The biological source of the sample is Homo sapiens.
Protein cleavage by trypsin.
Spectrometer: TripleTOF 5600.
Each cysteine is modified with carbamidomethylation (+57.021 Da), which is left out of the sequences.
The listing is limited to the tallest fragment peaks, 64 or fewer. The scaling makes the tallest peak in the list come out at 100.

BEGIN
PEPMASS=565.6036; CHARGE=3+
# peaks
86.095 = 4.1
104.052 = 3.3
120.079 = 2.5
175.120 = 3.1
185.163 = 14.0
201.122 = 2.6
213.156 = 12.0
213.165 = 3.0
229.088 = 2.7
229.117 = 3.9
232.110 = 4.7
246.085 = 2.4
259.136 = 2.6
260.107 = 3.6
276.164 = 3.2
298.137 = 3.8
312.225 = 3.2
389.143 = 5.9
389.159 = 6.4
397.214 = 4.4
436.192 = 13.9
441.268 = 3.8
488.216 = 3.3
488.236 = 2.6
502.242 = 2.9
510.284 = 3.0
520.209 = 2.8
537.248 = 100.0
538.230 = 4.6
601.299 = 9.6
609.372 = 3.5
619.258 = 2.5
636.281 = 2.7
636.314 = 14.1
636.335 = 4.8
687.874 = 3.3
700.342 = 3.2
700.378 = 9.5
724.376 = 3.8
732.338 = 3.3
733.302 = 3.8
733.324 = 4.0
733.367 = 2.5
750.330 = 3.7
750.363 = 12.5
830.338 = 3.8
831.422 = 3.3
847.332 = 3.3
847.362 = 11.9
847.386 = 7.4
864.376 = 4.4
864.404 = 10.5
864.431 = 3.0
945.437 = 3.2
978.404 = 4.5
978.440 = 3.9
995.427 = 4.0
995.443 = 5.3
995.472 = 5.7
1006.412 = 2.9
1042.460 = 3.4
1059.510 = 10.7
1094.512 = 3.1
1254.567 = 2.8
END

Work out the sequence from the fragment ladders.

For the precursor at m/z 565.6036 in charge state 3+, the neutral mass is 1693.789 Da.

y series, C-terminal residue first, counted from water plus a proton (19.018):
y1 175.120: +156.102 = R
y2 276.164: +101.044 = T
y3 436.192: +160.028 = C(+57.02)
y4 537.248: +101.056 = T
y5 636.314: +99.066 = V
y6 750.363: +114.049 = N
y7 864.404: +114.041 = N
y8 995.443: +131.039 = M
y9 1094.512: +99.069 = V
Remainder from the last y ion to MH+: 600.28 = residues left unassigned

With a proton (1.007) as the starting point, the b ladder from the N-terminus reads:
b2 213.156: +212.149 = tentatively L/I + V, order unknown
b3 312.225: +99.069 = V
b4 441.268: +129.043 = E
b5 601.299: +160.031 = C(+57.02)
b6 700.378: +99.079 = V
b7 831.422: +131.044 = M
b9 1059.510: +228.088 = tentatively M + P, or N + N, order unknown

Together the steps give [212.149]VECVMNNVTCTR, with each open stretch written as its mass.

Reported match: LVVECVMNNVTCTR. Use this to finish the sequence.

LV weighs 212.152, for the gap of 212.149.
Peptide mass: 1693.795 Da (calculated).

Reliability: confident, 99%
Peak assignments: 86.095 -> imm L/I, 104.052 -> imm M, 175.120 -> y1, 185.163 -> a2, 201.122 -> int VT, 213.156 -> b2, 229.117 -> int VE, 232.110 -> int CV-CO, 259.136 -> y2-NH3, 260.107 -> int CV, 276.164 -> y2, 312.225 -> b3, 436.192 -> y3, 441.268 -> b4, 488.216 -> int VVEC, 520.209 -> y4-NH3, 537.248 -> y4, 601.299 -> b5, 619.258 -> y10-NH3 2+, 636.314 -> y5, 700.378 -> b6, 732.338 -> y6-H2O, 733.324 -> y6-NH3, 750.363 -> y6, 831.422 -> b7, 847.362 -> y7-NH3, 864.404 -> y7, 945.437 -> b8, 978.404 -> y8-NH3, 995.443 -> y8, 1042.460 -> b9-NH3, 1059.510 -> b9, 1094.512 -> y9